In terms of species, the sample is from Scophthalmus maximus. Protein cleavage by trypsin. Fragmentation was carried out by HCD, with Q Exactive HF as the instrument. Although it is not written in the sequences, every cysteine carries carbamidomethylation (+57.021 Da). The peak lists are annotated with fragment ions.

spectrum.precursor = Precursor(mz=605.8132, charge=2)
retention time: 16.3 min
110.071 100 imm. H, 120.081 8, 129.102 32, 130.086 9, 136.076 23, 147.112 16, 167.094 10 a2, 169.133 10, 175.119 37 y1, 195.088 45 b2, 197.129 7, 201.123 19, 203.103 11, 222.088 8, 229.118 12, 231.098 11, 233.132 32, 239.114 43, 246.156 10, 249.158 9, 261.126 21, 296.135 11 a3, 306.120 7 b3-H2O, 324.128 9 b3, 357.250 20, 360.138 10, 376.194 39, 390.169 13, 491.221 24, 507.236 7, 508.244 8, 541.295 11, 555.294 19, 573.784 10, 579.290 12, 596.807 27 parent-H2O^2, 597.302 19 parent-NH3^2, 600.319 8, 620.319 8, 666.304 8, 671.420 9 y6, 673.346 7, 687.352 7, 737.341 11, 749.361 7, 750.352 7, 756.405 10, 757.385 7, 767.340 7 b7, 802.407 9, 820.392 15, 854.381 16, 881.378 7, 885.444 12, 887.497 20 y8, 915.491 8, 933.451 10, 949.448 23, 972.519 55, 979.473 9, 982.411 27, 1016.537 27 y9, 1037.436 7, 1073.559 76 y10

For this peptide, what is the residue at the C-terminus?
That is arginine (R).

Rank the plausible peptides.
HGESELNLVGR [98%]
Looks chimeric with: THGICVGEPLK [z=2] - y1 147.112, b2 239.114, y3 357.250, y7 802.407, b8 854.381, y8 915.491, y9 972.519